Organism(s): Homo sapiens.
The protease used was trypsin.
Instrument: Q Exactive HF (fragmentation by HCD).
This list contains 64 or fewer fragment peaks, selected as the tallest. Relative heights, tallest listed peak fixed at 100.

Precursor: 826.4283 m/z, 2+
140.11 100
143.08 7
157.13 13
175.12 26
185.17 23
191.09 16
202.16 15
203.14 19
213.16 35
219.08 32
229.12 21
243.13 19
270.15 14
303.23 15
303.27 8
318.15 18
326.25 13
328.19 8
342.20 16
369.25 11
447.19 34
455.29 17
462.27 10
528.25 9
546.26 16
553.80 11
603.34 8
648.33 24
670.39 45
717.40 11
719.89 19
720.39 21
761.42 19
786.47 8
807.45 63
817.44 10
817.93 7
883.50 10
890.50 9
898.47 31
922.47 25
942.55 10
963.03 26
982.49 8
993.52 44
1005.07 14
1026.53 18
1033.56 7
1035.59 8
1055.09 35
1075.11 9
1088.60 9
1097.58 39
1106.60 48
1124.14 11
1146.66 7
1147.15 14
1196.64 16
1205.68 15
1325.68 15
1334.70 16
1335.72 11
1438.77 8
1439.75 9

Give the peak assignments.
[(175.12, "y1"), (670.39, "y6"), (807.45, "y7"), (922.47, "y8"), (993.52, "y9"), (1106.60, "y10"), (553.80, "y10++"), (1205.68, "y11"), (603.34, "y11++"), (1334.70, "y12"), (717.40, "y13++"), (219.08, "b2"), (318.15, "b3"), (447.19, "b4"), (546.26, "b5"), (1088.60, "y10-H2O"), (528.25, "b5-H2O"), (191.09, "a2"), (817.44, "parent-H2O++"), (817.93, "parent-NH3++"), (328.19, "int. VEV"), (342.20, "int. EVL")]

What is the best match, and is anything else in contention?
SMVEVLADHPGELVR
Confidence: 99%
Alternatives: none in contention
Looks chimeric with: LVLEVAQHLGESTVR (2+), giving b2 213.16, b3 326.25, b4 455.29, y4 462.27, y6 648.33, y7 761.42, b8 890.50, y8 898.47, y9 1026.53, y10 1097.58, y11 1196.64, y12 1325.68, y13 1438.77